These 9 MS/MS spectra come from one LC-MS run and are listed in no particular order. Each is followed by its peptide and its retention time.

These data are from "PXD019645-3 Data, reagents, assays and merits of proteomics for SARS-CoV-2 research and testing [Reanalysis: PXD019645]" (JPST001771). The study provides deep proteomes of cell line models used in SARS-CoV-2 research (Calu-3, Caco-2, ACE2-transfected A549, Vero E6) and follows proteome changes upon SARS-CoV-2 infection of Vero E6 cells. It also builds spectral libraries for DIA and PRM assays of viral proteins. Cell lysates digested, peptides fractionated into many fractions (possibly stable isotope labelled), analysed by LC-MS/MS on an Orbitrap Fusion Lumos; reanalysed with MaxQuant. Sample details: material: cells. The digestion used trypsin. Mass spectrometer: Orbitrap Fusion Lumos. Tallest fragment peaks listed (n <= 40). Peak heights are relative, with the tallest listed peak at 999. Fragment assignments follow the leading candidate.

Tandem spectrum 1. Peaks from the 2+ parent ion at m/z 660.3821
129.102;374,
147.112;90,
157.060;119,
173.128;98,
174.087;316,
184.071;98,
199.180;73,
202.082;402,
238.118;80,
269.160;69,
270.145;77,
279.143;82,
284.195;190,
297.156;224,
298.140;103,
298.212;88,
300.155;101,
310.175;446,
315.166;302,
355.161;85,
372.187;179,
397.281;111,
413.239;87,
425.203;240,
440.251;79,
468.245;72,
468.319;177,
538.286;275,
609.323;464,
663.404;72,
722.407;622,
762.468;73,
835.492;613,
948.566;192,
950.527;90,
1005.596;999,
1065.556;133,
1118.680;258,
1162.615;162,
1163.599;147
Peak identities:
129.102  y1-H2O
147.112  y1
174.087  a2
184.071  b2-H2O
202.082  b2
284.195  internal LGL
297.156  b3-H2O
298.140  b3-NH3
298.212  internal IIA
300.155  internal ALD
310.175  y2
315.166  b3
355.161  b4-NH3
372.187  b4
397.281  internal LGLI
413.239  internal IALD
425.203  y3
468.245  b5-NH3
538.286  y4
609.323  y5
722.407  y6
835.492  y7
948.566  y8
1005.596  y9
1118.680  y10
Suggested sequence: NSLGLIIALDYK
Confidence: 0.99
Recorded at 14.5 min

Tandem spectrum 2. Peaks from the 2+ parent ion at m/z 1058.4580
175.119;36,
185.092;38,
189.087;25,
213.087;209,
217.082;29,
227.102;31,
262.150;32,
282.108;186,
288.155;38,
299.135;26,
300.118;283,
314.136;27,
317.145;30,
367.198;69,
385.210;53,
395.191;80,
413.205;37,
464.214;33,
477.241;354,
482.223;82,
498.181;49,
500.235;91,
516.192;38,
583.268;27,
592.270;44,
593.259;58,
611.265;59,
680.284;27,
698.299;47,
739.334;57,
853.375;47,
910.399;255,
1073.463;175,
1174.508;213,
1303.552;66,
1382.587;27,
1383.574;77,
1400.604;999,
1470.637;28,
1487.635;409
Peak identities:
175.119  y1
185.092  internal SP
189.087  a2
213.087  internal PD
217.082  b2
227.102  internal PE
262.150  y2
282.108  internal PDS-H2O
288.155  internal SLS
300.118  internal PDS
314.136  b3
385.210  internal SLSP
413.205  internal PDSL
477.241  y4
498.181  b5-H2O
500.235  internal PDSLS
516.192  b5
592.270  y5
611.265  b6-H2O
698.299  b7-H2O
739.334  y6
853.375  y7
910.399  y8
1073.463  y9
1174.508  y10
1303.552  y11
1382.587  y12-H2O
1383.574  y12-NH3
1400.604  y12
1487.635  y13
Suggested sequence: DTPDSLSPETYGNFDSQSR
Confidence: 0.99
Recorded at 10.9 min

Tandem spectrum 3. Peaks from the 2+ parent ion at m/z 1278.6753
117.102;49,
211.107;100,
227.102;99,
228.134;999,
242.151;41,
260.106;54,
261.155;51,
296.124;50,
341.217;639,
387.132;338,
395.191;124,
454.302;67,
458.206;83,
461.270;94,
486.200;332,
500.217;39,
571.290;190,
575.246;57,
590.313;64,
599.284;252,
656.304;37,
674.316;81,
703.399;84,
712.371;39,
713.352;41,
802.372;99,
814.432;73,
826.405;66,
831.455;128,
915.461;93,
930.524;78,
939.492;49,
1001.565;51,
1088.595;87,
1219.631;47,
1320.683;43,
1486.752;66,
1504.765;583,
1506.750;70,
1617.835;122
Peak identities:
211.107  b2-NH3
227.102  internal PE
228.134  b2
242.151  internal QI
260.106  internal C[Carbamidomethyl]V
261.155  y2
341.217  b3
387.132  internal PEC[Carbamidomethyl]
454.302  b4
461.270  y4
486.200  internal PEC[Carbamidomethyl]V
500.217  internal LPEC[Carbamidomethyl]
575.246  internal PSTMSA
590.313  y5
599.284  internal PEC[Carbamidomethyl]VL
703.399  y6
814.432  y7-NH3
831.455  y7
930.524  y8
939.492  b8
1001.565  y9
1088.595  y10
1219.631  y11
1320.683  y12
1486.752  y14-H2O
1504.765  y14
1617.835  y15
Suggested sequence: VQILPEC[Carbamidomethyl]VLPSTMSAVQLESLNK
Confidence: 0.99
Recorded at 16.1 min

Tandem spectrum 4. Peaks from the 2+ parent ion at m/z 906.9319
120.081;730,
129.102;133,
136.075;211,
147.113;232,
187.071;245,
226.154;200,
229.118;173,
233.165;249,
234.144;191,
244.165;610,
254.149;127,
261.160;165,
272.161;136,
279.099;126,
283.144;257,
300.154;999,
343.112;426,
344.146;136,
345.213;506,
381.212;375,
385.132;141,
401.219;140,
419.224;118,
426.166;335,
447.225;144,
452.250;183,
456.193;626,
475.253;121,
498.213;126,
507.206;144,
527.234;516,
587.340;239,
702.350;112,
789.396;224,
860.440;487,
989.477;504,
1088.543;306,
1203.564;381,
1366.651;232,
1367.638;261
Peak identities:
120.081  F immonium
129.102  y1-H2O
136.075  Y immonium
147.113  y1
187.071  b2
226.154  y2-H2O
229.118  internal DL
233.165  internal LF-CO
244.165  y2
261.160  internal LF
272.161  a3
279.099  internal YD
300.154  b3
344.146  internal DVE
345.213  y3
426.166  internal FYD
447.225  b4
507.206  internal YDVE
587.340  y5
789.396  y7
860.440  y8
989.477  y9
1088.543  y10
1203.564  y11
Suggested sequence: ADLFYDVEASDLETPK
Confidence: 0.99
Recorded at 13.6 min

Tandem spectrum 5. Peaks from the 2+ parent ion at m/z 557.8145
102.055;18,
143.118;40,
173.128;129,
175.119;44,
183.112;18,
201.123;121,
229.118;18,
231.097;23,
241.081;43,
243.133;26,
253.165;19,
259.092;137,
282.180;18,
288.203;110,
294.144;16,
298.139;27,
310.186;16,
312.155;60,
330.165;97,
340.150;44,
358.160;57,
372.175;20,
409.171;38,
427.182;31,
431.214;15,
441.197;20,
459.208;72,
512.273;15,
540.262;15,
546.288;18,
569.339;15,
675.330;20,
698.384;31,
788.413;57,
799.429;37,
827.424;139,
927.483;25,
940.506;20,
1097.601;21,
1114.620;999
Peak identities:
102.055  E immonium
175.119  y1
253.165  b2-NH3
288.203  y2
546.288  y4
569.339  b5
698.384  b6
799.429  a7
827.424  b7
940.506  b8
1114.620  prec
Suggested sequence: RLLEGEEIR
Confidence: 0.95
Recorded at 7.0 min

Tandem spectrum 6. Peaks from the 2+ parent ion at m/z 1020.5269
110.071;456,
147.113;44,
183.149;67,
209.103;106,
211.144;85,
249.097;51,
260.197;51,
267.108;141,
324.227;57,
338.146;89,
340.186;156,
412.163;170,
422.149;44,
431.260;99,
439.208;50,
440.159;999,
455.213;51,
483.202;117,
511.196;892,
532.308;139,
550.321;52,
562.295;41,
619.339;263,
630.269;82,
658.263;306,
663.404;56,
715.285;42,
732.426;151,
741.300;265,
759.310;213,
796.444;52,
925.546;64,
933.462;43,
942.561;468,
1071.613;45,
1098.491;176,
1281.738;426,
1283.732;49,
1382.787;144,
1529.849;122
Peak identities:
110.071  H immonium
147.113  y1
183.149  internal PL-CO
209.103  internal HA
211.144  internal PL
249.097  internal EH-H2O
260.197  y2
267.108  internal EH
324.227  internal PLL
338.146  internal EHA
340.186  internal PLE
412.163  a3
422.149  b3-H2O
431.260  y4
440.159  b3
483.202  a4
511.196  b4
532.308  y5
550.321  internal PLEPL
619.339  y6
630.269  a5
658.263  b5
663.404  internal PLEPLL
732.426  y7
741.300  b6-H2O
759.310  b6
942.561  y9
1098.491  b9
1281.738  y12
1382.787  y13
1529.849  y14
Suggested sequence: [Acetyl]-MEHAFTPLEPLLSTGNLK
Confidence: 0.99
Recorded at 16.2 min

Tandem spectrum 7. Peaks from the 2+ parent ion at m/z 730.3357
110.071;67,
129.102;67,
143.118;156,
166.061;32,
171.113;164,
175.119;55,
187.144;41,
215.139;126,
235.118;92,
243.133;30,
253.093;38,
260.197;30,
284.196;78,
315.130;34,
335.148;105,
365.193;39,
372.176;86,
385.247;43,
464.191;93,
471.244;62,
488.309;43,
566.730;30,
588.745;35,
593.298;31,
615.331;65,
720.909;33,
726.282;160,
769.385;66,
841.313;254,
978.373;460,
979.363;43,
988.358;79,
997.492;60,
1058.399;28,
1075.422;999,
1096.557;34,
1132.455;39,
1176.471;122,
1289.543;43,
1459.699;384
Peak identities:
110.071  H immonium
143.118  a2
171.113  b2
175.119  y1
187.144  internal IT-CO
215.139  internal IT
235.118  internal PH
253.093  internal HD
284.196  b3
335.148  y2
385.247  b4
464.191  y3
588.745  y9++
726.282  y5
841.313  y6
978.373  y7
1058.399  y8-NH3
1075.422  y8
1176.471  y9
1289.543  y10
Suggested sequence: AVITPHDFDEC[Carbamidomethyl]R
Confidence: 0.99
Recorded at 7.0 min

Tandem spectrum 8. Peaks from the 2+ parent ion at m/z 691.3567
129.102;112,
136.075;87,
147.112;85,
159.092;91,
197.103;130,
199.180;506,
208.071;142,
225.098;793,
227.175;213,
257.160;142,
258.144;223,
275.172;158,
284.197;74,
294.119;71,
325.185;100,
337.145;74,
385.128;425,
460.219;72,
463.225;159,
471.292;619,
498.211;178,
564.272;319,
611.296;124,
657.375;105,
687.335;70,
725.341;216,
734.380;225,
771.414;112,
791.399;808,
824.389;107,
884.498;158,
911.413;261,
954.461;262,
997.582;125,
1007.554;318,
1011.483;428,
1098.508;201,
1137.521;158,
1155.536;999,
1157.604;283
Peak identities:
129.102  y1-H2O
147.112  y1
159.092  W immonium
197.103  a2
199.180  internal IL-CO
225.098  b2
227.175  internal IL
257.160  y2-H2O
258.144  y2-NH3
275.172  y2
325.185  internal PVQ
385.128  b3
471.292  y4
498.211  b4
611.296  b5
657.375  y5
725.341  b6
771.414  y6
884.498  y7
911.413  b7
997.582  y8
1157.604  y9
Suggested sequence: SHC[Carbamidomethyl]ILNWPVQK
Confidence: 0.99
Recorded at 8.7 min

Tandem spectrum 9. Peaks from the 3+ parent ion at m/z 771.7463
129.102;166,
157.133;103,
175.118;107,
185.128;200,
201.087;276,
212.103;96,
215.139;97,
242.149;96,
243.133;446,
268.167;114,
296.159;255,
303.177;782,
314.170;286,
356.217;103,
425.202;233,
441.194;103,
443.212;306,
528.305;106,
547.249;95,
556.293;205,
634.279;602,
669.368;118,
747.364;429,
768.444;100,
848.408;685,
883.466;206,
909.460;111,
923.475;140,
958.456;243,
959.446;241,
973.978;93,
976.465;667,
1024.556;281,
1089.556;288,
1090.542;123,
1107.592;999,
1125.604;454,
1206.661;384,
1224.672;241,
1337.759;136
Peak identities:
157.133  a2
175.118  y1
185.128  b2
215.139  internal TL
242.149  internal IQ
303.177  y2
547.249  y4
634.279  y5
747.364  y6
848.408  y7
958.456  y8-H2O
959.446  y8-NH3
976.465  y8
1024.556  b11
1089.556  y9
1107.592  b12-H2O
1125.604  b12
1206.661  b13-H2O
1224.672  b13
1337.759  b14
Suggested sequence: IAIIGHSFGGATVIQTLSEDQR
Confidence: 0.99
Recorded at 12.8 min